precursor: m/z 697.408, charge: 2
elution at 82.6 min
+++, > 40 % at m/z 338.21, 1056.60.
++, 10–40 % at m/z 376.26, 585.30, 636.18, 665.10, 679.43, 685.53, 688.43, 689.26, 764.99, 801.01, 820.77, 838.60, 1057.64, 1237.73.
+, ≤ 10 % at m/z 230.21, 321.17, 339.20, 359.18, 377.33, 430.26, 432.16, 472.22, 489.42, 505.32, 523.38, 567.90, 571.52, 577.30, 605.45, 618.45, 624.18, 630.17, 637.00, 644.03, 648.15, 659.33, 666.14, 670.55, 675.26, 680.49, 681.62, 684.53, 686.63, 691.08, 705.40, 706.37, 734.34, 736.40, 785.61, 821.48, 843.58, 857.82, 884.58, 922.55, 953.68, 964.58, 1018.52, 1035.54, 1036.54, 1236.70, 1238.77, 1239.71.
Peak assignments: 376.26 is y1, 377.33 is y1 isotope, 430.26 is b2, 505.32 is y2, 577.30 is b3, 618.45 is y3, 688.43 is parent-H2O 2+, 705.40 is b4, 964.58 is y6, 1018.52 is b7, 1035.54 is y7, 1036.54 is y7 isotope
Ranked matches:
1. [TMT6plex]-EAFQALEK[TMT6plex], 90%
PTMs: a TMT 6/10/11-plex tag on the N-terminus and a TMT 6/10/11-plex tag on K8; Elemental formula: C58[13C]8H106N12[15N]2O18; Calculated mass: 1392.8019 Da; Intensity explained: 16%; Bond coverage: 7 of 7; Taxon: Homo sapiens; Order not fixed by the main ion series: none

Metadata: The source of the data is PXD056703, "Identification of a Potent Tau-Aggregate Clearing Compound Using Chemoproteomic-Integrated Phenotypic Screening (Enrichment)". The biological source of the sample is Homo sapiens. Conditions of this sample: strain: SH-SY5Y; material: cell lysate; extract: streptavidin enrichment of probe-labelled proteins. Protease for the digest: trypsin. Mass spectrometer: Orbitrap Fusion Lumos. Fragmentation method: CID. The fragment scans are low resolution (about ±0.5 m/z).